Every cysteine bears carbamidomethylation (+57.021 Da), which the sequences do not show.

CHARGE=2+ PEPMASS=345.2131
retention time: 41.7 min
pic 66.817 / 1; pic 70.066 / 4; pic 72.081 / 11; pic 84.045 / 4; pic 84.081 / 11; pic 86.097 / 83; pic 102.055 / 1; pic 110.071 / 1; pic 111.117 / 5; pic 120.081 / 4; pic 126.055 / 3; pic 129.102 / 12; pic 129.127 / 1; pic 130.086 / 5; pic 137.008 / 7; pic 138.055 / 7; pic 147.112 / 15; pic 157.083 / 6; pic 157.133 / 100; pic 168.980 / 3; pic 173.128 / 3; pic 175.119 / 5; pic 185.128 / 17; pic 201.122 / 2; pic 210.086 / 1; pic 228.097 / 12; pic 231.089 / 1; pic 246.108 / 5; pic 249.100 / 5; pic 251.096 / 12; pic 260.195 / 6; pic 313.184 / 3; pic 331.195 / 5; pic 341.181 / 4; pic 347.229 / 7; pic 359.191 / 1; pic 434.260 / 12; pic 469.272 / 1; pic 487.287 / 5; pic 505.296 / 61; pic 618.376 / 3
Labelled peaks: 84.081 (Imm-K-NH3), 86.097 (Imm-L/I), 129.102 (y1-H2O), 130.086 (y1-NH3), 147.112 (y1), 157.133 (a2), 173.128 (internal SL-CO), 185.128 (b2), 201.122 (internal SL), 228.097 (internal ASS-H2O), 246.108 (internal ASS), 260.195 (y2), 347.229 (y3), 359.191 (internal IASS), 434.260 (y4), 487.287 (y5-H2O), 505.296 (y5), 618.376 (y6)
Candidates: {"AIASSLK": 0.99}
PTMs: none
Precursor mass error: -0.4 ppm
Stretches of unproven order: none

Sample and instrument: Species listed for the study: Macaca mulatta and Rattus norvegicus. The sample: material: dorsolateral prefrontal cortex; time: 7 years of age; age group: young; extract: heat-stable fraction, total lysate (unenriched). Proteins were subjected to digestion with trypsin. Instrument = Q Exactive.